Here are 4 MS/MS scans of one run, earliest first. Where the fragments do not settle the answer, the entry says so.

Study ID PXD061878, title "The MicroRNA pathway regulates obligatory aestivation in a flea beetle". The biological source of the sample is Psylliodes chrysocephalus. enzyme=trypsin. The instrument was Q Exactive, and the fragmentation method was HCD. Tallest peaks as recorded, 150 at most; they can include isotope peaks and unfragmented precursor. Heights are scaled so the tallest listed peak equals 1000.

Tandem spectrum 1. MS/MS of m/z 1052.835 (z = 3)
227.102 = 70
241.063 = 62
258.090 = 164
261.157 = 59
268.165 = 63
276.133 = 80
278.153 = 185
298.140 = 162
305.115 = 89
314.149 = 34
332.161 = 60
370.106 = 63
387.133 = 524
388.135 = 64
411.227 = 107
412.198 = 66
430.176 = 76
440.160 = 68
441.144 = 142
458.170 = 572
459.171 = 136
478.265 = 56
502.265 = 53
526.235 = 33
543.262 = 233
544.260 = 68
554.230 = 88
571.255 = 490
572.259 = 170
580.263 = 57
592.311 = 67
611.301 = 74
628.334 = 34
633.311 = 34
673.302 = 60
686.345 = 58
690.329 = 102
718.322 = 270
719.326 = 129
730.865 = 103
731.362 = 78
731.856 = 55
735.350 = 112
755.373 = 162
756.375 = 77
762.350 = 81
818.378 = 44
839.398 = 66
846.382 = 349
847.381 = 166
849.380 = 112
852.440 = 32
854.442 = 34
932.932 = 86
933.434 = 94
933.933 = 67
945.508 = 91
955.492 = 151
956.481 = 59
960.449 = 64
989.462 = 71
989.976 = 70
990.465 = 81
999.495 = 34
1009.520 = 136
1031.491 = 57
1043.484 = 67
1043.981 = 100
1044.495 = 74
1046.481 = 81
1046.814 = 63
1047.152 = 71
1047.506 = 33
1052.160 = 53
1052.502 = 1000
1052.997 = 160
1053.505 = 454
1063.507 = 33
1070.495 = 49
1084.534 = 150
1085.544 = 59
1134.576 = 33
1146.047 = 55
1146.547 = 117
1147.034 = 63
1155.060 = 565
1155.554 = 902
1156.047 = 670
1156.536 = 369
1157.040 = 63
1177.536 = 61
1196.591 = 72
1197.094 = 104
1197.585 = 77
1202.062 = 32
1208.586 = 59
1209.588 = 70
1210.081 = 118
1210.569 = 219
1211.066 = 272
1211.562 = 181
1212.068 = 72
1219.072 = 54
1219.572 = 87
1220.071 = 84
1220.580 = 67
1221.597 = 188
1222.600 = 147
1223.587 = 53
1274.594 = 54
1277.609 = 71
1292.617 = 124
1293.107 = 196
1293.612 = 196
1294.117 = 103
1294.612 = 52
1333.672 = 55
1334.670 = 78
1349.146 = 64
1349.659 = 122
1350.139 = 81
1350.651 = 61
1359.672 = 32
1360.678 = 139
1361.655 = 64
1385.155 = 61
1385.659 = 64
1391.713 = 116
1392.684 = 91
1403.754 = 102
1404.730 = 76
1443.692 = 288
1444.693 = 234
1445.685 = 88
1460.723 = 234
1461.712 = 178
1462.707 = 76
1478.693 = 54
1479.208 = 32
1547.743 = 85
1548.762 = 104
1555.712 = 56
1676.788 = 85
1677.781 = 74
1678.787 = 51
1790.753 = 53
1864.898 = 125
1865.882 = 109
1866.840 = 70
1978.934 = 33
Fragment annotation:
  258.090 b2
  278.153 y2
  298.140 int PEA
  314.149 int PSF-18
  332.161 int PSF
  387.133 b3
  388.135 b3 iso1
  430.176 a4
  440.160 b4-18
  458.170 b4
  459.171 b4 iso1
  478.265 y4
  502.265 int PSFLG
  543.262 a5
  544.260 a5 iso1
  571.255 b5
  572.259 b5 iso1
  592.311 y5
  686.345 int PEALFQ
  690.329 a6
  718.322 b6
  719.326 b6 iso1
  755.373 y6
  756.375 y6 iso1
  839.398 y7-17
  846.382 b7
  847.381 b7 iso1
  990.465 y18(2+)
  999.495 y27(3+)
  1147.034 y21-18(2+)
  1177.536 b10
  1223.587 y10
  1274.594 b23-17(2+)
  1478.693 b13
ID: C(cam)PEALFQPSFLGME(me)AAGIHETTYNSIMK
Reliability: 25%
Alternative assignments: C(cam)PEALFQPSFLGMEAAGIHE(me)TTYNSIMK - 5%

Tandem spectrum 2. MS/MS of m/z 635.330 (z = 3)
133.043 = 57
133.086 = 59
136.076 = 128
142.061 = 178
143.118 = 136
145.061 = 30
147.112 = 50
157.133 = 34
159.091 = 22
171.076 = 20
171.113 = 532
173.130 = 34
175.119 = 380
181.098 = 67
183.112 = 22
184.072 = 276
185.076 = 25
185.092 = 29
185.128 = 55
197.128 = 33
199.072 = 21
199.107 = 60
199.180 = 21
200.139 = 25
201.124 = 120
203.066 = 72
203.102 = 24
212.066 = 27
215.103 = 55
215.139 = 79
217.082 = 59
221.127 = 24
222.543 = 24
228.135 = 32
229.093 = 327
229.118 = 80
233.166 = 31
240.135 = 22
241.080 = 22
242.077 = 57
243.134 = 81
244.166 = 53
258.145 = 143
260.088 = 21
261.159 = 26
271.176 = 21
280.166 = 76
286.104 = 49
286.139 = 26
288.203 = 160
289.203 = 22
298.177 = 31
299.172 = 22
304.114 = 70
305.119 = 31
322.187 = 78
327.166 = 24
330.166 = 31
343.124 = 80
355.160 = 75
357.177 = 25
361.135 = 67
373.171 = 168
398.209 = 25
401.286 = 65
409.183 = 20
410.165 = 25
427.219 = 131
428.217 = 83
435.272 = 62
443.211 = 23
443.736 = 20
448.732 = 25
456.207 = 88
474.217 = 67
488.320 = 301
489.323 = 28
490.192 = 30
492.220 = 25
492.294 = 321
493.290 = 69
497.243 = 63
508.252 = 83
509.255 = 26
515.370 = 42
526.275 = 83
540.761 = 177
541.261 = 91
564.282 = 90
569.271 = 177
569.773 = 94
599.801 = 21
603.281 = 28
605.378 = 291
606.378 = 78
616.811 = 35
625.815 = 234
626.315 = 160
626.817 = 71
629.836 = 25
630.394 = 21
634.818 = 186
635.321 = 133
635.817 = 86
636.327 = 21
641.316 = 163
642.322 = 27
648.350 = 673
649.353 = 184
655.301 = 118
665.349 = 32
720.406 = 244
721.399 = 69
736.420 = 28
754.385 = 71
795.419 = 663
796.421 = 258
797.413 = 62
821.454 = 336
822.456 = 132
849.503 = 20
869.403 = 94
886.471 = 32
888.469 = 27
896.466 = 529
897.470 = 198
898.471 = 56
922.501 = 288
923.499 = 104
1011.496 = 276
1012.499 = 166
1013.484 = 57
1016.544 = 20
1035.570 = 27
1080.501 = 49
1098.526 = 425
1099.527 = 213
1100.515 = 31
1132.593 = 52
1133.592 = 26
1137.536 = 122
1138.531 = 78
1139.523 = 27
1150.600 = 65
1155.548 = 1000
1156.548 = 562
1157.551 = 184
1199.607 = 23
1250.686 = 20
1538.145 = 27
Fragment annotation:
  175.119 y1
  212.066 b2-17
  229.093 b2
  280.166 int PTV-18
  286.139 int DLG
  298.177 int PTV
  322.187 y2
  330.166 int TVE
  409.183 b4-18
  410.165 b4-17
  427.219 int PTVE
  435.272 y3
  443.211 int VEVD
  492.294 y4
  508.252 b5-18
  509.255 b5-18 iso1
  605.378 y5
  606.378 y5 iso1
  641.316 int PTVEVD
  642.322 int PTVEVD iso1
  655.301 b6
  720.406 y6
  821.454 y7
  822.456 y7 iso1
  869.403 b8
  886.471 y16-18(2+)
  922.501 y8
  923.499 y8 iso1
  1132.593 y10-18
  1133.592 y10-18 iso1
  1150.600 y10
ID: (cam)-GNPTVEVDLTTDLGLFR
Reliability: 70%

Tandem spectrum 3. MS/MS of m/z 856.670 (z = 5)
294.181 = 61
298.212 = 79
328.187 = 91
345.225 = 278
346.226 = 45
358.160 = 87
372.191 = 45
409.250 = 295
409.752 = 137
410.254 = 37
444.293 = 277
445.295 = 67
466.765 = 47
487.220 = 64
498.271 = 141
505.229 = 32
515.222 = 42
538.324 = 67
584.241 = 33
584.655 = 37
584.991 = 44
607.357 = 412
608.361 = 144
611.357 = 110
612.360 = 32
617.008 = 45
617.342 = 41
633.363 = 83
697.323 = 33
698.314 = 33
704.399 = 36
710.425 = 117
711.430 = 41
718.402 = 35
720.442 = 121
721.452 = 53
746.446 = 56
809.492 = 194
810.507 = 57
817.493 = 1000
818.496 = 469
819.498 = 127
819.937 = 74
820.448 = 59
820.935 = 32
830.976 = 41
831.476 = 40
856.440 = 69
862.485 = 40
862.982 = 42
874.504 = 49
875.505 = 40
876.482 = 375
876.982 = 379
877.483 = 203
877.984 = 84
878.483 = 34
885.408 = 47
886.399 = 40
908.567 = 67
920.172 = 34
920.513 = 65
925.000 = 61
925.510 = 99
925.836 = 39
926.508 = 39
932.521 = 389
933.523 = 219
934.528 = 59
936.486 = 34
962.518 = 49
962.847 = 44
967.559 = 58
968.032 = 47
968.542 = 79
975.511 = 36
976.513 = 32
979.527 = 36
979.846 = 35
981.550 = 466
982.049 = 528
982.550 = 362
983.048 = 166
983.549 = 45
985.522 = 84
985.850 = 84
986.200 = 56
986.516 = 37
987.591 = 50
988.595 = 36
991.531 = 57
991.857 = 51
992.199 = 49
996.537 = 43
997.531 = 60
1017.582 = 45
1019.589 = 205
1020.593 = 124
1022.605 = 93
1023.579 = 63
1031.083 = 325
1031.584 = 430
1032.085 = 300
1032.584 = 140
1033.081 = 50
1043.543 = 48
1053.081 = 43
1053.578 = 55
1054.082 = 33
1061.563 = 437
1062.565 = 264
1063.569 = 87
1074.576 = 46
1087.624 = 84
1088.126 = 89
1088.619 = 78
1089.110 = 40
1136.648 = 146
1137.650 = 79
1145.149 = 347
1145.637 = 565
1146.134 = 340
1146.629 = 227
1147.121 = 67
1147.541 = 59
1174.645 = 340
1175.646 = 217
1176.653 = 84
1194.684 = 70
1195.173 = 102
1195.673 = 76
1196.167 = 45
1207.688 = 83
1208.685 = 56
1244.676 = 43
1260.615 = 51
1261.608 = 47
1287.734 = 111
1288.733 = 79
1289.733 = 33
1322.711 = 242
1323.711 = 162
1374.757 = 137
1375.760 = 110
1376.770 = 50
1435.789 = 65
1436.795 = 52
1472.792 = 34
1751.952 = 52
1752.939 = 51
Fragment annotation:
  298.212 b3
  328.187 int VLD
  345.225 y3
  346.226 y3 iso1
  358.160 int LED
  409.250 y7(2+)
  409.752 y7(2+) iso1
  410.254 y7(2+) iso2
  444.293 y4
  445.295 y4 iso1
  466.765 y8(2+)
  538.324 int PIVLD
  584.655 b16(3+)
  584.991 b16(3+) iso1
  607.357 y5
  608.361 y5 iso1
  617.008 b17(3+)
  617.342 b17(3+) iso1
  633.363 b6
  720.442 y6
  721.452 y6 iso1
  746.446 b7
  819.937 b15(2+)
  874.504 b9
  875.505 b9 iso1
  876.482 b16(2+)
  876.982 b16(2+) iso1
  877.483 b16(2+) iso2
  877.984 b16(2+) iso3
  925.000 b17(2+)
  925.510 b26(3+)
  925.836 b26(3+) iso1
  932.521 y8
  933.523 y8 iso1
  934.528 y8 iso2
  936.486 y17-17(2+)
  981.550 b18(2+)
  982.049 b18(2+) iso1
  982.550 b18(2+) iso2
  983.048 b18(2+) iso3
  985.522 y18-18(2+)
  987.591 b10
  988.595 b10 iso1
  1031.083 b19(2+)
  1031.584 b19(2+) iso1
  1032.085 b19(2+) iso2
  1032.584 b19(2+) iso3
  1043.543 y9-18
  1061.563 y9
  1062.565 y9 iso1
  1063.569 y9 iso2
  1087.624 b20(2+)
  1088.126 b20(2+) iso1
  1088.619 b20(2+) iso2
  1145.149 b21(2+)
  1174.645 y10
  1175.646 y10 iso1
  1176.653 y10 iso2
  1194.684 b22(2+)
  1287.734 y11
  1288.733 y11 iso1
  1289.733 y11 iso2
  1374.757 y12
  1375.760 y12 iso1
  1376.770 y12 iso2
  1751.952 b16
ID: LALYTALAGIKPHEC(cam)LPIVLDVGTNNQSLLEDPLYVGLR isolated at M+3
Reliability: 95%
Protein: Malic enzyme (PSYICH_LOCUS2611, A0A9P0CCI7)

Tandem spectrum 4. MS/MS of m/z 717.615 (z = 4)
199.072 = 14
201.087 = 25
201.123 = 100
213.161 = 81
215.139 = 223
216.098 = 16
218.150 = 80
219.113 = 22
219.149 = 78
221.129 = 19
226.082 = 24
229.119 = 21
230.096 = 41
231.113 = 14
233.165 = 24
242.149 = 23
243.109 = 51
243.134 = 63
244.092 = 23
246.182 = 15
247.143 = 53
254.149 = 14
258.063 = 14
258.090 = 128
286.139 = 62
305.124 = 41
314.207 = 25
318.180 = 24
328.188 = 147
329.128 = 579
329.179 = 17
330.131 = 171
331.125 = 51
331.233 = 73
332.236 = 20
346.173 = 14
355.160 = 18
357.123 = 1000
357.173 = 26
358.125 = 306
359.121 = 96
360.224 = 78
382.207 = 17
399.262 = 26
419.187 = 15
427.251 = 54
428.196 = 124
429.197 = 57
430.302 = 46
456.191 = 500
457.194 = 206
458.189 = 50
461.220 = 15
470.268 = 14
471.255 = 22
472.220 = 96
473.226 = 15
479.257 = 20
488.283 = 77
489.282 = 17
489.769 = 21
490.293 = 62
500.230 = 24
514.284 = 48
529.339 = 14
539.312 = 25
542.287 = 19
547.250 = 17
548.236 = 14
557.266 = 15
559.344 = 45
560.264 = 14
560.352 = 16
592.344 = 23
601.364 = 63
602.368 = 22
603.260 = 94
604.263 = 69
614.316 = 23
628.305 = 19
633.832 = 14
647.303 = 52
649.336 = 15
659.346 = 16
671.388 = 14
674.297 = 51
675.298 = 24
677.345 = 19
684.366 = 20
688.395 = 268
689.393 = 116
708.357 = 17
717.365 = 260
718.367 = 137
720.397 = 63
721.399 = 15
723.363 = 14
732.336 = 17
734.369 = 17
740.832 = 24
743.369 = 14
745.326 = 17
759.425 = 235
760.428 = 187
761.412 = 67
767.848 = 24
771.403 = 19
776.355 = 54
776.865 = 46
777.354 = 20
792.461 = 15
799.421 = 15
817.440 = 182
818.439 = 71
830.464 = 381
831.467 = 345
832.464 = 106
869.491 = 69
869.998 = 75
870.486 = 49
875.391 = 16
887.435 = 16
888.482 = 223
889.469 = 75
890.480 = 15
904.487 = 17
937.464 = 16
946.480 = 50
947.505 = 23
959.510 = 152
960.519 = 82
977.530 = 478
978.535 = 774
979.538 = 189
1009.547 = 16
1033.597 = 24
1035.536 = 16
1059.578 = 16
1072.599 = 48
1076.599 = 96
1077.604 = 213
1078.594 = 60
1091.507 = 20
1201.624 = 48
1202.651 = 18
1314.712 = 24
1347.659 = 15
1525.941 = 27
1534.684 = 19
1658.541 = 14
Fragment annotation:
  213.161 b2
  246.182 y2
  328.188 b3
  360.224 y3
  427.251 b4
  470.268 y4-18
  471.255 y4-17
  488.283 y4
  489.282 y4 iso1
  514.284 b5
  601.364 y5
  602.368 y5 iso1
  659.346 b6-18
  677.345 b6
  684.366 y13-18(2+)
  688.395 y6
  689.393 y6 iso1
  734.369 b7
  799.421 y7-18
  817.440 y7
  818.439 y7 iso1
  888.482 y8
  959.510 y9
  960.519 y9 iso1
  1072.599 y10
  1091.507 b11
  1201.624 y11
  1314.712 y12
  1534.684 b15-17
ID: LVDVSYGGENGFNQAIELAAESLQNVK isolated at M+2
Reliability: 99%
Protein: Eukaryotic peptide chain release factor subunit 1 (PSYICH_LOCUS9178, A0A9P0CZV7)